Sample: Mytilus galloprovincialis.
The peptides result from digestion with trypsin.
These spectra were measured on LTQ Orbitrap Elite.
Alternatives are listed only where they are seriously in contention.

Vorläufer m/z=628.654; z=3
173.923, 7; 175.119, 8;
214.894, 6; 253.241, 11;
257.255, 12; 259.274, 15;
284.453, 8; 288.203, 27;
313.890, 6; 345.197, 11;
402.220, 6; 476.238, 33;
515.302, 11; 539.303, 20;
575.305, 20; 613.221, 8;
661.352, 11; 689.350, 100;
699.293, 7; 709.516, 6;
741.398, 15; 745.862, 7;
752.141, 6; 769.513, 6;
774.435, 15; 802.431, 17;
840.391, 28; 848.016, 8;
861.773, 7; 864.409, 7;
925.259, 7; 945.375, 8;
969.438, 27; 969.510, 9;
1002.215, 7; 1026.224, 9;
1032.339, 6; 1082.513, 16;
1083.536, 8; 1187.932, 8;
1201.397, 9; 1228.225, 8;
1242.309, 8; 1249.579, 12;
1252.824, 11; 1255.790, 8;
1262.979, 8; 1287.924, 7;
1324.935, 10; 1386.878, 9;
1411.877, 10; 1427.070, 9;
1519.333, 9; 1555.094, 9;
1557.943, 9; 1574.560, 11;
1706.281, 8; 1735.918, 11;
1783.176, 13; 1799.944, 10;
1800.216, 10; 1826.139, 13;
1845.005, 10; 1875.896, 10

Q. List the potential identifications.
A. (+229.16)-DMVNILEGEDHNIR
Certainty: 99%
Alternatives: none

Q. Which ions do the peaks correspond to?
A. 689.35 (b4); 476.24 (b2); 840.39 (y7); 288.20 (y2); 969.44 (y8); 539.30 (y4); 575.31 (b3); 802.43 (b5); 1082.51 (y9); 774.44 (a5); 345.20 (b1); 661.35 (a4); 175.12 (y1)